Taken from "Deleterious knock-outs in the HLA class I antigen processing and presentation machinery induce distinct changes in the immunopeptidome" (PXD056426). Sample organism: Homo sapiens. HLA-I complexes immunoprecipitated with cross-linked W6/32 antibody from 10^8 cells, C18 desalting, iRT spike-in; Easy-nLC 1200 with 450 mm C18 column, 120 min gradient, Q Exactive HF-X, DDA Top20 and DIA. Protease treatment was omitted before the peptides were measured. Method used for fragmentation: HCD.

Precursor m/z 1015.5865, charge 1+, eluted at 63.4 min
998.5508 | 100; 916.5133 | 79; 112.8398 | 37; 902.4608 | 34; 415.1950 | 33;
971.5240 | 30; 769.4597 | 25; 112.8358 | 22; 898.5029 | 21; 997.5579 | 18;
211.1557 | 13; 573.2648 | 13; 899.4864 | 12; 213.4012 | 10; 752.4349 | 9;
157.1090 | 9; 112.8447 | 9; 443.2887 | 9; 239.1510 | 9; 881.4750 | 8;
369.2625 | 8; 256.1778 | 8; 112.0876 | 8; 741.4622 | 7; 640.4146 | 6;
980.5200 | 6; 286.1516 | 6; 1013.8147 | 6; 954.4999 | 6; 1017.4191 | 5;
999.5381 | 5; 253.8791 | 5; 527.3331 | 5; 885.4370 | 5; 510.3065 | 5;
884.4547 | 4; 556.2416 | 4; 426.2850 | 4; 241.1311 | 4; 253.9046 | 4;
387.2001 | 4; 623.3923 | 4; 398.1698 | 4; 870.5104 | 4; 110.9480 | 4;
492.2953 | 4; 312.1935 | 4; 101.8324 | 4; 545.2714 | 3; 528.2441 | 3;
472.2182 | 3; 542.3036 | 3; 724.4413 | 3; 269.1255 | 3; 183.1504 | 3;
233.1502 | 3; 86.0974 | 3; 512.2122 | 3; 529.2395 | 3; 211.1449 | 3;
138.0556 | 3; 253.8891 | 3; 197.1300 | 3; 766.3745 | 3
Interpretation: RVIGTLEEV
Confidence in the match: almost certain, 99%
Mods: none; Theoretical neutral mass: 1014.5710 Da; Precursor error: +8.1 ppm; Matched intensity: 33%; Bond coverage: 7 of 8; From protein: Ran GTPase-activating protein 1 (RANGAP1, P46060); Organism: Homo sapiens; Precursor neutral mass: 1014.579 Da; Stretches of unproven order: R1-V2
Peak labels: 998.5508 precursor-NH3, 769.4597 b7, 898.5029 b8, 752.4349 b7-NH3, 881.4750 b8-NH3, 369.2625 b3, 256.1778 b2, 112.0876 imm. R-NH3, 741.4622 a7, 640.4146 b6, 527.3331 b5, 510.3065 b5-NH3, 426.2850 b4, 623.3923 b6-NH3, 870.5104 a8, 86.0974 imm. L/I
Likely also present: REEGTPLTL (1+), giving 233.1502 y2, 286.1516 b2, 415.1950 b3, 443.2887 y4, 472.2182 b4, 573.2648 b5, 884.4547 b8